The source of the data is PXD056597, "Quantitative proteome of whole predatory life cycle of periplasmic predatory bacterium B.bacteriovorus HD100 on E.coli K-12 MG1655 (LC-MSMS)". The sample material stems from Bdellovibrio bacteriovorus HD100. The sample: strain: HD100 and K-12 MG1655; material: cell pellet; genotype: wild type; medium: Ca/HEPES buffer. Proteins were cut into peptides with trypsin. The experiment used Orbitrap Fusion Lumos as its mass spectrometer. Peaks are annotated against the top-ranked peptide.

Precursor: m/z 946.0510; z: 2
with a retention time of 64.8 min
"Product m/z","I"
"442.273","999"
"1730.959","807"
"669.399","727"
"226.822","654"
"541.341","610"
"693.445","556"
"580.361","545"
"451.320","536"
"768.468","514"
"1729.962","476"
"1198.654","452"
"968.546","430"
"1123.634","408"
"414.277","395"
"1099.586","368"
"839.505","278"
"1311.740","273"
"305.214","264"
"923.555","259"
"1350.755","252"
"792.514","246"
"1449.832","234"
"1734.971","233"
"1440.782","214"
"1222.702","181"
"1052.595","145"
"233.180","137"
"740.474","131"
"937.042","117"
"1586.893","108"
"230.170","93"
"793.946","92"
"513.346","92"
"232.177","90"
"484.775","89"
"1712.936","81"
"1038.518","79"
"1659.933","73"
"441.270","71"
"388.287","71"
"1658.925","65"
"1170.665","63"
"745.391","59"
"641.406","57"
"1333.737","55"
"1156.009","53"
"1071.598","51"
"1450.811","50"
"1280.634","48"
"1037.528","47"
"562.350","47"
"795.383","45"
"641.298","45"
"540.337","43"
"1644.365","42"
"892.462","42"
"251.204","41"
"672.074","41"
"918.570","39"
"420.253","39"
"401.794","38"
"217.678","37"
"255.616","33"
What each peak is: cleaved tag 305.214; a1 414.277; b5(2+) 420.253; b1 442.273; y1 451.320; b6(2+) 484.775; a2 513.346; b2 541.341; y2-H2O 562.350; y2 580.361; a3 641.406; b3 669.399; y3 693.445; a4 740.474; b4 768.468; y4 792.514; b5 839.505; y5 923.555; parent-H2O(2+) 937.042; b6 968.546; y6 1052.595; a7 1071.598; b7 1099.586; y7 1123.634; a8 1170.665; b8 1198.654; y8 1222.702; b9 1311.740; y9-NH3 1333.737; y9 1350.755; b10 1440.782; y10 1449.832
Best hit: (tmtpro)-HVQVAEMVIEK(tmtpro) (prob. 0.99)
Monoisotopic mass: 1890.0894 Da
Precursor error: -1.0 ppm
Share of listed intensity explained: 72%
Bonds covered: 10 of 10
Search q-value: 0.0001
Residues whose order the peaks leave open: none